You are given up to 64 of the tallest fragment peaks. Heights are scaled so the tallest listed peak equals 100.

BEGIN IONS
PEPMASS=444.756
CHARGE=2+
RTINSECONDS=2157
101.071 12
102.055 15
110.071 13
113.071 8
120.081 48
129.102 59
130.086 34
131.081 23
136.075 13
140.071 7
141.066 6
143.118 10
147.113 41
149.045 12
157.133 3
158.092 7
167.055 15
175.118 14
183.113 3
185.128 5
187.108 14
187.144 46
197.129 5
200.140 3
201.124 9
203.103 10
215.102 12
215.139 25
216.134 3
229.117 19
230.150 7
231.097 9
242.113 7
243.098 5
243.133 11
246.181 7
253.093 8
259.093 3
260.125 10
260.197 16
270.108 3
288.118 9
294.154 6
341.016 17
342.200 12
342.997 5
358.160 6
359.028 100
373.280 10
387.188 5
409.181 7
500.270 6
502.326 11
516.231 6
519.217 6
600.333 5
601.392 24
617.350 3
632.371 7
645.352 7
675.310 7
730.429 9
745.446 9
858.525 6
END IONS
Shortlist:
1. [Carbamidomethyl]-TEVELLK (good)
Modifications: carbamidomethylation on the N-terminus
Calculated mass: 887.4964 Da
Matched intensity: 34%
Bond coverage: 6 of 6
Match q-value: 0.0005
Observed mass: 887.497 Da
Annotated peaks:
147.113 y1
260.197 y2
373.280 y3
502.326 y4
601.392 y5
730.429 y6
288.118 b2
387.188 b3
516.231 b4
129.102 y1-H2O
130.086 y1-NH3
270.108 b2-H2O
131.081 a1
260.125 a2
342.200 internal VEL
358.160 internal EVE
102.055 imm. E

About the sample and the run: The proteins had been digested by trypsin. Fragmentation by HCD; spectra measured on Q Exactive.